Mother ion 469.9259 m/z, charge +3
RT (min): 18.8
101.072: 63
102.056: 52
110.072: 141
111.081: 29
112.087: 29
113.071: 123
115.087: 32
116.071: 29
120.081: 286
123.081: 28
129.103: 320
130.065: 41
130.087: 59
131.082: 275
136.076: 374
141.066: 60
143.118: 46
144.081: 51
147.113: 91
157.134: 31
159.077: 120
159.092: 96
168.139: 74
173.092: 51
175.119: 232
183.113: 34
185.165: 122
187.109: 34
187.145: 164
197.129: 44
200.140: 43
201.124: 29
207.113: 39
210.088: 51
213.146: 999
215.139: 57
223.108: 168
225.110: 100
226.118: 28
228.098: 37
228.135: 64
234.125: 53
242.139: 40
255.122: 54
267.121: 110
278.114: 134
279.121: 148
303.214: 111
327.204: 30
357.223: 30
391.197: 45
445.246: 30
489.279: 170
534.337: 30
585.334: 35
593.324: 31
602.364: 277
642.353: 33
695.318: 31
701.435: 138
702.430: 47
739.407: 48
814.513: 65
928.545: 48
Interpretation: GTSAYNLVLGEKR
Probability: 99%
Formula: C61H102N18O20
Calculated mass: 1406.7518 Da
Precursor error: +2.9 ppm
Protein match: Peptidoglycan-associated protein (pal, A0A0K2GHI3)
Protein's organism: Nitrospira moscoviensis
Order not fixed by the main ion series: G1-T2, S3-N6, G10-E11
Ion assignments: 102.056 (Imm-E), 112.087 (Imm-R-NH3), 131.082 (a2), 136.076 (Imm-Y), 141.066 (b2-H2O), 159.077 (b2), 175.119 (y1), 228.098 (b3-H2O), 303.214 (y2), 327.204 (internal-NLV), 391.197 (internal-YNL), 489.279 (y4), 585.334 (y5-NH3), 602.364 (y5), 701.435 (y6), 814.513 (y7)

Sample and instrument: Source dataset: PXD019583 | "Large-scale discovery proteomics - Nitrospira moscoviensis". This sample is of Nitrospira moscoviensis origin. Sample conditions: strain: M-1; genome: NZ_CP011801.1; material: cells; medium: NOB mineral salts medium with nitrite; setting: membrane bioreactor, steady state; extract: membrane protein fraction (DDM solubilised). enzyme=trypsin. MS instrument: Q Exactive.